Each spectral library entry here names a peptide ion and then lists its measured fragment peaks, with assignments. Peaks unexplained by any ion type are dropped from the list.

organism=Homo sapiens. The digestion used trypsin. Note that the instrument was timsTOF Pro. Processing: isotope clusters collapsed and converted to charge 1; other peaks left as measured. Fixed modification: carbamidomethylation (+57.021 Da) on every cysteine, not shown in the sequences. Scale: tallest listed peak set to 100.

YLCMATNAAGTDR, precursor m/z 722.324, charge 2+
430.194 8 y9-NH3²⁺
437.184 29 b3
502.218 8 y5-NH3
519.249 32 y5
568.225 13 b4
639.274 20 b5
704.330 56 y7
805.381 52 y8
859.388 12 y9-NH3
876.419 34 y9
925.396 9 b8
1007.464 53 y10
1167.492 100 y11
Match confidence: 99%